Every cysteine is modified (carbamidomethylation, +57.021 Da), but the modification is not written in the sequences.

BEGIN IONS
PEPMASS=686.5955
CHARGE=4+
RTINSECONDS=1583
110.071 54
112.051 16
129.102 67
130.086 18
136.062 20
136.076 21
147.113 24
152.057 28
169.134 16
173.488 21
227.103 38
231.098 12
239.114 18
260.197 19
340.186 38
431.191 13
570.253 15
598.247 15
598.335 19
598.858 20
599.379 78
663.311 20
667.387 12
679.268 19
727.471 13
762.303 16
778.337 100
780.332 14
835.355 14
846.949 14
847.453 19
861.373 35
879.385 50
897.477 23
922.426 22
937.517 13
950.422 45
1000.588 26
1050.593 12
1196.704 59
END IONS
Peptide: VYREDDTATEETHPVSWKPEIIK
How sure: 0.99
Modifications: none; Theoretical neutral mass: 2742.3501 Da; Intensity explained: 80%; Bonds covered: 12 of 22; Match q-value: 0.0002; From protein: Pleiotropic regulator 1 (PLRG1, O43660); Location: 488-510; Taxon: Homo sapiens; Stretches of unproven order: V1-D5, E10-T12, P14-V15, S16-W17, P19-I21
Fragment assignments: 110.071 imm(H); 129.102 y1-H2O; 130.086 y1-NH3; 136.076 imm(Y); 147.113 y1; 227.103 internal-PE; 231.098 internal-TE; 239.114 internal-TH; 260.197 y2; 340.186 internal-PEI; 431.191 b7-H2O++; 598.335 internal-PVSWK; 598.858 y10++; 599.379 y5; 663.311 b5; 667.387 y11++; 727.471 y6; 778.337 b6; 846.949 y14++; 847.453 y14++ isotope; 861.373 b7-H2O; 879.385 b7; 897.477 y15++; 922.426 a8; 950.422 b8; 1000.588 y8; 1196.704 y10

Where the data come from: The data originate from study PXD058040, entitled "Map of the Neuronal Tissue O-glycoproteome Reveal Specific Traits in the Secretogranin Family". The sample under study is from Homo sapiens. Sample conditions: strain: SH-SY5Y; material: conditioned culture medium (secretome); genotype: wild type; medium: serum-free RPMI. Digestion enzyme: trypsin. Instrument = Orbitrap Fusion; fragmentation = HCD.